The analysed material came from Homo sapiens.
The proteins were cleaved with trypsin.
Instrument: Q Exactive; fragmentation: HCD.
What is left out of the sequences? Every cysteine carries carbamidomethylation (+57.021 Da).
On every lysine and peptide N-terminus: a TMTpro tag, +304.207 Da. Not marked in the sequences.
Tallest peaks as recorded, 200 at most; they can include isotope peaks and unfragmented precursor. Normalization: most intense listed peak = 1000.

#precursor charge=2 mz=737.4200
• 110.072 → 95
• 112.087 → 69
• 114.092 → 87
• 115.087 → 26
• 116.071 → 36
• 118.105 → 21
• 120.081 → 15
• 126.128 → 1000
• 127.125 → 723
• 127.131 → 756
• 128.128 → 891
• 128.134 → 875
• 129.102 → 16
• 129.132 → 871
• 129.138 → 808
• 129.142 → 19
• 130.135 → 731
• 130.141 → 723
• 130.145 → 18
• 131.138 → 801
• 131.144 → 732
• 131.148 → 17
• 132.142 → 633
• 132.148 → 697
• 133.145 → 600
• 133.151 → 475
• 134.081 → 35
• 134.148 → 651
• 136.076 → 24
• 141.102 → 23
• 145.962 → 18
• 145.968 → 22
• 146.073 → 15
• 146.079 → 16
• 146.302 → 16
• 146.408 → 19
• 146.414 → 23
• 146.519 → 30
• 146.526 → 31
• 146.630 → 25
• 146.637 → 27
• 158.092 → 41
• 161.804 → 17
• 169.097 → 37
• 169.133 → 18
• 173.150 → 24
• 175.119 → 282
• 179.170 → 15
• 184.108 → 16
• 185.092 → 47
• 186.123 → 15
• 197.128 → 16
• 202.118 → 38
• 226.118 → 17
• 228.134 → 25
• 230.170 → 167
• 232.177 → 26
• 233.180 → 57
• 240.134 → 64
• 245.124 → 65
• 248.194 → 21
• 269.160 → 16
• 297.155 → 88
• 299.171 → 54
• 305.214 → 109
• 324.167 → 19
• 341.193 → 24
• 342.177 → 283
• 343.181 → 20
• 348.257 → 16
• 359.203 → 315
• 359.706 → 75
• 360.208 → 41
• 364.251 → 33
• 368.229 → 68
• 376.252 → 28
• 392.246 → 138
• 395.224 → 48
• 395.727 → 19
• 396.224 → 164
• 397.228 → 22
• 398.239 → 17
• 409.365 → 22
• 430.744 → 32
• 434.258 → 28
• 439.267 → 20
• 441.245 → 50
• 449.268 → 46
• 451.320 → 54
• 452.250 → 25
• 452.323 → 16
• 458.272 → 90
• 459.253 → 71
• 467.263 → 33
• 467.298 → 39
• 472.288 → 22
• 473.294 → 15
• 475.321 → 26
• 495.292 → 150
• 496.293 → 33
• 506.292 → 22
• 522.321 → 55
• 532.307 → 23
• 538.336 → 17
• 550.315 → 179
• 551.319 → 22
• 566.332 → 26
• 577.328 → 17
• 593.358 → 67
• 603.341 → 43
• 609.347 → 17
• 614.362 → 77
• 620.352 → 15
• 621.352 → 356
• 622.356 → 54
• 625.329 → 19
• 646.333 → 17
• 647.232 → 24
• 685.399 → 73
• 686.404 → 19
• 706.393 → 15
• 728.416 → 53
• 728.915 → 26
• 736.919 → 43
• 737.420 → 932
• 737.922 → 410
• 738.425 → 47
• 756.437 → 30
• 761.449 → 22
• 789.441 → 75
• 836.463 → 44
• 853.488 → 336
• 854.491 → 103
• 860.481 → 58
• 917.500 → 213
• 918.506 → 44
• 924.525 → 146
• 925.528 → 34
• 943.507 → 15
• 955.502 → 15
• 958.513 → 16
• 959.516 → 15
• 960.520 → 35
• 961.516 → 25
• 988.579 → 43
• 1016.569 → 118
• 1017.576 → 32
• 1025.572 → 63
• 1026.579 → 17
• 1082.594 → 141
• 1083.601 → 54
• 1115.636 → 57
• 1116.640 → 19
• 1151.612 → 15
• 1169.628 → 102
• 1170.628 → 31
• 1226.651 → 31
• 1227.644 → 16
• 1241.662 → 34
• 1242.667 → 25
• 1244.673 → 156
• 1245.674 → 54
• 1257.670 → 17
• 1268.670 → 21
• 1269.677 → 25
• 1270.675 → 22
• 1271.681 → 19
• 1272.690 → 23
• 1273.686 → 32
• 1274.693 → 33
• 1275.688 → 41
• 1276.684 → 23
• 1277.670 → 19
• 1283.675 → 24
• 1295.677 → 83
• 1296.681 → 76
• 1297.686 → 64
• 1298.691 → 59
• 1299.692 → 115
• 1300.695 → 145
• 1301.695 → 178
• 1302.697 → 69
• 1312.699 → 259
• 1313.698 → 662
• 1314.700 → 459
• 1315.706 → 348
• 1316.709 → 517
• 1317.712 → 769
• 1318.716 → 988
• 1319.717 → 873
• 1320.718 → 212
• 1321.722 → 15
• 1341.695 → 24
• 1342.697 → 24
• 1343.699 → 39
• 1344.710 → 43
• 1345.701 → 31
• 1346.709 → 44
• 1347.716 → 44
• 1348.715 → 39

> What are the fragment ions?
mz,ion
175.119,y1
359.203,y3
458.272,y4
614.362,y6
685.399,y7
756.437,y8
853.488,y9
924.525,y10
1025.572,y11
1082.594,y12
392.246,b1
449.268,b2
550.315,b3
621.352,b4
789.441,b6
860.481,b7
917.500,b8
1016.569,b9
1115.636,b10
158.092,y1-NH3
245.124,y2-NH3
341.193,y3-H2O
342.177,y3-NH3
441.245,y4-NH3
299.171,y6-NH3(2+)
836.463,y9-NH3
532.307,b3-H2O
603.341,b4-H2O
364.251,a1
522.321,a3
593.358,a4
761.449,a6
988.579,a9
728.416,precursor-H2O(2+)
737.420,precursor(2+)
228.134,internal AGV
240.134,internal APA
297.155,internal PAAG
396.224,internal PAAGV
495.292,internal PAAGVV
112.087,imm. R-NH3
305.214,whole tag
126.128,tag reporter
127.125,tag reporter
127.131,tag reporter
128.128,tag reporter
128.134,tag reporter
129.132,tag reporter
129.138,tag reporter
129.142,tag reporter
130.135,tag reporter
130.141,tag reporter
130.145,tag reporter
131.138,tag reporter
131.144,tag reporter
131.148,tag reporter
132.142,tag reporter
132.148,tag reporter
133.145,tag reporter
133.151,tag reporter
134.148,tag reporter
343.181,y3-NH3 iso1
360.208,y3 iso1
397.228,internal PAAGV iso1
496.293,internal PAAGVV iso1
551.319,b3 iso1
622.356,b4 iso1
686.404,y7 iso1
728.915,precursor-H2O(2+) iso1
737.922,precursor(2+) iso1
738.425,precursor(2+) iso2
854.491,y9 iso1
918.506,b8 iso1
925.528,y10 iso1
1017.576,b9 iso1
1026.579,y11 iso1
1083.601,y12 iso1
1116.640,b10 iso1

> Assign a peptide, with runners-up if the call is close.
1. SGTAPAAGVVPSR: confident

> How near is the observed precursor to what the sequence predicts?
By calculation the m/z is 737.4209, which means an error of -1.2 ppm.

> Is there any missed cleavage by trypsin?
No.